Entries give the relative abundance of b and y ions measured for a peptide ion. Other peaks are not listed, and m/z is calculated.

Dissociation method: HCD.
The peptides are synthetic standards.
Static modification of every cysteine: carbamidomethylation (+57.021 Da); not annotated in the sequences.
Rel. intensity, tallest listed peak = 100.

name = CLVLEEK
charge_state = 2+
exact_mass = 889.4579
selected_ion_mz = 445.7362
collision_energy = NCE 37
Peak m/z     I(rel)       assignment
730.435      16.87        y6
617.350      81.93        y5
518.282      90.38        y4
405.198      49.39        y3
373.190      36.13        b3
276.155      100.00       y2
274.122      72.27        b2
147.113      61.43        y1
$$$$

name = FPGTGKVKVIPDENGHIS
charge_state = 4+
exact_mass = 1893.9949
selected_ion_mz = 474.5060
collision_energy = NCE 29
Peak m/z     I(rel)       assignment
1027.630     7.84         b10
914.546      5.88         b9
868.380      27.44        y8
838.941      9.80         b16(2+)
771.327      19.60        y7
687.382      7.84         b7
684.880      15.69        b13(2+)
656.300      29.42        y6
654.351      9.80         y12(2+)
620.358      82.37        b12(2+)
597.325      11.77        b17(3+)
588.314      19.60        b6
583.316      64.70        y17(3+)
559.630      25.49        b16(3+)
550.965      19.60        y16(3+)
531.958      5.88         y15(3+)
527.257      82.37        y5
514.319      100.00       b10(2+)
494.937      5.88         b14(3+)
491.235      3.92         y9(2+)
457.777      17.65        b9(2+)
456.922      7.84         b13(3+)
434.693      52.93        y8(2+)
413.908      33.33        b12(3+)
413.214      62.74        y4
408.242      11.77        b8(2+)
403.198      5.88         b4
375.566      19.60        b11(3+)
356.193      19.60        y3
343.215      5.88         b10(3+)
302.150      1.96         b3
264.132      7.84         y5(2+)
245.128      19.60        b2
219.134      23.54        y2
110.071      39.21        H immonium
106.050      74.51        y1
$$$$

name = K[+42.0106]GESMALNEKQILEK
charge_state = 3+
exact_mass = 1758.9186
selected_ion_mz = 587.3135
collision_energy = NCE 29
Peak m/z     I(rel)       assignment
1258.610     3.00         b11
1185.684     8.00         y10
1114.647     11.00        y9
1001.563     31.01        y8
887.520      17.00        y7
873.413      2.00         b8
795.414      100.00       y14(2+)
766.903      42.99        y13(2+)
758.477      11.00        y6
702.382      58.01        y12(2+)
686.350      5.00         b12(2+)
658.866      23.00        y11(2+)
646.286      20.00        b6
630.382      11.00        y5
629.808      12.00        b11(2+)
593.346      23.00        y10(2+)
575.249      7.00         b5
557.827      14.00        y9(2+)
502.324      9.00         y4
501.285      16.00        y8(2+)
444.263      3.00         y7(2+)
444.209      7.00         b4
389.239      18.99        y3
379.742      6.00         y6(2+)
357.177      37.01        b3
276.155      26.00        y2
228.134      45.00        b2
147.113      34.01        y1
$$$$

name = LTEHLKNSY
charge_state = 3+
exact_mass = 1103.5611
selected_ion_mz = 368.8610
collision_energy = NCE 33
Peak m/z     I(rel)       assignment
761.394      33.01        y6
624.335      35.01        y5
594.325      5.00         b5
511.251      52.00        y4
496.246      30.00        y8(2+)
481.241      36.01        b4
445.722      8.00         y7(2+)
383.156      9.00         y3
381.201      83.98        y6(2+)
269.113      45.00        y2
215.139      7.00         b2
182.081      100.00       y1
$$$$

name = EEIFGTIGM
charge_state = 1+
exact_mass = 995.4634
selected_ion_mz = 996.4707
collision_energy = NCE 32
Peak m/z     I(rel)       assignment
677.314      12.00        b6
625.301      14.00        y6
576.266      8.00         b5
519.245      16.00        b4
372.177      74.02        b3
320.164      13.00        y3
259.092      100.00       b2
207.080      8.00         y2
150.058      4.00         y1
$$$$

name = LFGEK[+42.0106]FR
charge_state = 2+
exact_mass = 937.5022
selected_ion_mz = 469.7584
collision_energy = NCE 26
Peak m/z     I(rel)       assignment
825.425      23.00        y6
678.357      100.00       y5
621.336      5.00         y4
492.293      7.00         y3
413.216      15.00        y6(2+)
339.682      1.00         y5(2+)
322.187      3.00         y2
318.181      2.00         b3
261.160      12.00        b2
175.119      2.00         y1
$$$$

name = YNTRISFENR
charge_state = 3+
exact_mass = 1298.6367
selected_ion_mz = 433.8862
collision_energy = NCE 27
Peak m/z     I(rel)       assignment
765.389      2.00         y6
735.378      2.00         b6
652.305      6.00         y5
568.794      100.00       y9(2+)
565.273      10.00        y4
535.262      2.00         b4
511.773      52.00        y8(2+)
461.249      4.00         y7(2+)
418.204      10.00        y3
289.162      11.00        y2
283.140      2.00         y4(2+)
278.114      4.00         b2
268.135      2.00         b4(2+)
175.119      2.00         y1
$$$$

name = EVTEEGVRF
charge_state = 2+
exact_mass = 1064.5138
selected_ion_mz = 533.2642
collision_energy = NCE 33
Peak m/z     I(rel)       assignment
837.410      100.00       y7
736.362      50.98        y6
607.320      70.02        y5
478.277      56.01        y4
421.256      5.00         y3
330.166      4.00         b3
322.187      15.00        y2
229.118      14.00        b2
$$$$

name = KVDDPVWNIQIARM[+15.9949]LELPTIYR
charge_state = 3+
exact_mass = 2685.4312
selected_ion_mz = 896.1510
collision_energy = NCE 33
Peak m/z     I(rel)       assignment
1279.675     10.26        y21(2+)
1230.141     28.22        y20(2+)
1172.628     17.96        y19(2+)
1115.114     100.00       y18(2+)
1066.588     10.26        y17(2+)
1017.054     20.52        y16(2+)
1004.578     5.13         y8
963.001      2.56         b16(2+)
954.468      2.56         b8
924.014      15.39        y15(2+)
891.493      7.69         y7
866.993      2.56         y14(2+)
840.425      5.13         b7
810.451      7.69         y13(2+)
762.451      25.65        y6
746.421      2.56         y12(2+)
690.370      2.56         b12(2+)
654.346      7.69         b6
649.367      12.82        y5
555.277      2.56         b5
458.225      89.77        b4
451.266      5.13         y3
343.198      28.22        b3
338.182      5.13         y2
325.187      7.69         y5(2+)
228.171      10.26        b2
175.119      28.22        y1
$$$$